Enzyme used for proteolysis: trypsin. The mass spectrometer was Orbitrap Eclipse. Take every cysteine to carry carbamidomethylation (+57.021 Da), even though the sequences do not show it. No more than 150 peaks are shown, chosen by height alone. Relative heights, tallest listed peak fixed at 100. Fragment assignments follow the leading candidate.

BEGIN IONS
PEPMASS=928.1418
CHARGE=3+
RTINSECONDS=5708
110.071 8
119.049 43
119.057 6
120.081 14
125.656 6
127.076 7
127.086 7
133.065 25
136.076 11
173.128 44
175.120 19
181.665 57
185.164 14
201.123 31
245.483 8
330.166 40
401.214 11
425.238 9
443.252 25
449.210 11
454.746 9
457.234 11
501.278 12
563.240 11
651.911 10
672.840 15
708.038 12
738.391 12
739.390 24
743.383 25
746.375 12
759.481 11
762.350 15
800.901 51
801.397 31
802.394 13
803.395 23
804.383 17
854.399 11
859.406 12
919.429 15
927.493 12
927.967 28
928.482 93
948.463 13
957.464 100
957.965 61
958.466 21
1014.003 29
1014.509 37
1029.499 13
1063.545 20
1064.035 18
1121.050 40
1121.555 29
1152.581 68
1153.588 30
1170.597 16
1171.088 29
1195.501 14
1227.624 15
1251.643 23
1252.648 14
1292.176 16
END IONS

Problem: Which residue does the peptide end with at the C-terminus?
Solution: Arginine, i.e. R.

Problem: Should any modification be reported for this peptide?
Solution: No, none to report.

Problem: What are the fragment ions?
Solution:
immonium H 110.071
a2 173.128
y1 175.120
b2 201.123
b3 330.166
y3 401.214
b4-H2O 425.238
b4 443.252
b7-H2O 738.391
y13-H2O++ 743.383
y14++ 800.901
y14++ iso1 801.397
y17-H2O++ 948.463
y17++ 957.464
y17++ iso1 957.965
y17++ iso2 958.466
y18++ 1014.003
y18++ iso1 1014.509
y19++ 1063.545
y20++ 1121.050
y20++ iso1 1121.555
y10 1152.581
y10 iso1 1153.588
y21++ 1170.597
y11 1251.643
y11 iso1 1252.648

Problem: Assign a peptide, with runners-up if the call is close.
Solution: TVELVDVLPSEPHDVPMTHALTPER
Confidence in the match: high
Not ruled out: none close

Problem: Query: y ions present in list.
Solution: y1, y3, y10, y11, y14, y17, y18, y19, y20 and y21.

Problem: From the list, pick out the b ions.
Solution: b2, b3 and b4.

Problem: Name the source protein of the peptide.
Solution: 5-formyltetrahydrofolate cyclo-ligase (Rv0992c, O05575), residues 164 to 188.